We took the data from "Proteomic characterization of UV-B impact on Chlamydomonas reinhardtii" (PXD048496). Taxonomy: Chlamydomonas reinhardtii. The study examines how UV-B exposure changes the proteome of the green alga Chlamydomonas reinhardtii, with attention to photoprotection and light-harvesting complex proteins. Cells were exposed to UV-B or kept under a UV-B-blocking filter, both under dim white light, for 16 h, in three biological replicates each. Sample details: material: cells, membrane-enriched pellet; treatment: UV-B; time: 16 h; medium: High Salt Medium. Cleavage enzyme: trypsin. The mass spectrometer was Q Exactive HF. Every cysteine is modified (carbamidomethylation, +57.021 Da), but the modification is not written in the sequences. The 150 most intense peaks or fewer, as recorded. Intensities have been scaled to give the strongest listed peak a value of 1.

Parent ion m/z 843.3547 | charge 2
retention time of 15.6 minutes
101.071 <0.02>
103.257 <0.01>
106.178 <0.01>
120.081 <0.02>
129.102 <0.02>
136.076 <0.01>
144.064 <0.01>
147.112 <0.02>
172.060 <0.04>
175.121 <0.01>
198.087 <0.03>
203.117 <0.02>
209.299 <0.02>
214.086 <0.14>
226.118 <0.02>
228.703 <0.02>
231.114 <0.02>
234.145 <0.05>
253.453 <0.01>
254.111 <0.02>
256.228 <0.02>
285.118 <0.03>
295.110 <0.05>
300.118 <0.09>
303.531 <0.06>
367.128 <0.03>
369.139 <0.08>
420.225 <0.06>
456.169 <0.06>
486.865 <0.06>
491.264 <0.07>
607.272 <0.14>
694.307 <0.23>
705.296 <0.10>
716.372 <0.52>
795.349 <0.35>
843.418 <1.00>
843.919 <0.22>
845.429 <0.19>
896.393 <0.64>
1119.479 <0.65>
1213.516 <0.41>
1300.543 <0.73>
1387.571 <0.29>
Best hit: FM(ox)GNTGGCEPQAWSK, near certain
Molecular formula: C71H104N20O24S2
Precursor mass error: -1.5 ppm
Cleavages seen: 8 of 14
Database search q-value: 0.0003
Protein: ADP-ribosylglycohydrolase (CHLRE_11g477950v5, A0A2K3D8I0)
Residues: 79-93
Protein's organism: Chlamydomonas reinhardtii
Measured neutral mass: 1684.695 Da
Marked peaks:
101.071: imm. Q
120.081: imm. F
129.102: y1-H2O+
147.112: y1+
231.114: b2-CH4SO+
234.145: y2+
295.110: b2+
420.225: y3+
491.264: y4+
716.372: y6+
845.429: y7+
1119.479: y10+